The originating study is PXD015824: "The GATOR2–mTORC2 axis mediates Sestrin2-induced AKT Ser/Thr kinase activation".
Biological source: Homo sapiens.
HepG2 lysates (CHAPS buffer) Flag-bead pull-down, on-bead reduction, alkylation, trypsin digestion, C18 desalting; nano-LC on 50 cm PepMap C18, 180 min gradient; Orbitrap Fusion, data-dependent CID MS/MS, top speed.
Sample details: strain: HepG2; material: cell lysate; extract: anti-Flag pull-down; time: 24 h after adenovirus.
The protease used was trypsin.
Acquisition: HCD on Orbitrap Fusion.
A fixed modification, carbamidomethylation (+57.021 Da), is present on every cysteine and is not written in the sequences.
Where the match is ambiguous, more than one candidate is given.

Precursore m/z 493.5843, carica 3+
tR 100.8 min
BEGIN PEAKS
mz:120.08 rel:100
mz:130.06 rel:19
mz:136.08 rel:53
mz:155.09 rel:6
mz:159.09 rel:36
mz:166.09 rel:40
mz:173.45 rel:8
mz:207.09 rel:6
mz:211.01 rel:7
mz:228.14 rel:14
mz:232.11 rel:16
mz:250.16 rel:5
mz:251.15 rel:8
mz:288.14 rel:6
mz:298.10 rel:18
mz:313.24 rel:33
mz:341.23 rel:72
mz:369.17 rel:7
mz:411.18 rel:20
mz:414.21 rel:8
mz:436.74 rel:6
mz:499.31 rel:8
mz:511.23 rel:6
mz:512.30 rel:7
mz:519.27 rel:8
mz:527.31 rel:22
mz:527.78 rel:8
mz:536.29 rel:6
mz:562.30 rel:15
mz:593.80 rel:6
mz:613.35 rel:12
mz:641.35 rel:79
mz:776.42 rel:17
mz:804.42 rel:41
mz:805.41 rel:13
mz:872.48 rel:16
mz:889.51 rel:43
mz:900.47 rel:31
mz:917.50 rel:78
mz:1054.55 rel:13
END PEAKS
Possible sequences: {"RAIWNYIHCVF": 0.99}
Mods: only the fixed ones; Elemental formula: C70H99N19O15S; Mass error: +1.5 ppm; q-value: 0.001; Protein match: Sestrin-2 (SESN2, P58004); Position in protein: 391-401; Taxon: Homo sapiens; Observed mass: 1477.731 Da
Assignments:
166.09 → y1
228.14 → b2
341.23 → b3
527.31 → b4
641.35 → b5
804.42 → b6
917.50 → b7
1054.55 → b8
527.78 → b8^2+
900.47 → b7-17
519.27 → b8-17^2+
313.24 → a3
499.31 → a4
613.35 → a5
776.42 → a6
889.51 → a7
251.15 → internal-IH
298.10 → internal-HC
411.18 → internal-IHC
414.21 → internal-IWN
120.08 → Imm-F
136.08 → Imm-Y
159.09 → Imm-W